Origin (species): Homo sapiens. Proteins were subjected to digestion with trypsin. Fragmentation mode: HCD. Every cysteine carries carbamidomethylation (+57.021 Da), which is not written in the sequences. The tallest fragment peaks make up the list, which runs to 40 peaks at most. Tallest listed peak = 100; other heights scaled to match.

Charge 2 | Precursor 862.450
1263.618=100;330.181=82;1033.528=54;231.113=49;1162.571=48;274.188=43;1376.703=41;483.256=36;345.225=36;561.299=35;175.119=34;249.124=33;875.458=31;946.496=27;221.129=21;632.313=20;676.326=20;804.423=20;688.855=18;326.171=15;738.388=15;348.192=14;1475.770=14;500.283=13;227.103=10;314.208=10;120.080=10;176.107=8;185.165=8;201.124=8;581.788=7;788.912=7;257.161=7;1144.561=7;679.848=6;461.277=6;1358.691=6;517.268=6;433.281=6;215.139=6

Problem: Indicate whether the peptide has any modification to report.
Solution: Yes, the following: deamidation on N11.

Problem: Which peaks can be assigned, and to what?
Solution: 175.119 = y1 | 274.188 = y2 | 345.225 = y3 | 561.299 = y5 | 676.326 = y6 | 804.423 = y7 | 875.458 = y8 | 946.496 = y9 | 1033.528 = y10 | 517.268 = y10(2+) | 1162.571 = y11 | 581.788 = y11(2+) | 1263.618 = y12 | 632.313 = y12(2+) | 1376.703 = y13 | 688.855 = y13(2+) | 1475.770 = y14 | 738.388 = y14(2+) | 788.912 = y15(2+) | 249.124 = b2 | 348.192 = b3 | 461.277 = b4 | 257.161 = y2-NH3 | 1144.561 = y11-H2O | 1358.691 = y13-H2O | 679.848 = y13-H2O(2+) | 231.113 = b2-H2O | 330.181 = b3-H2O | 221.129 = a2 | 433.281 = a4 | 201.124 = int. TV | 215.139 = int. LT | 314.208 = int. TVL | 120.080 = Imm-F

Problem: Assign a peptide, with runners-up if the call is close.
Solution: FTVLTESAAKN[Deamidated]TDAVR, 99%

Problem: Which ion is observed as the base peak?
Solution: The ion observed at m/z 1263.618 is y12. It represents the last 12 residues (TESAAKNTDAVR), charge 1+.

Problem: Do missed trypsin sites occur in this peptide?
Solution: 1; cleavage was missed after K10.

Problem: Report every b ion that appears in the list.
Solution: b2, b3 and b4.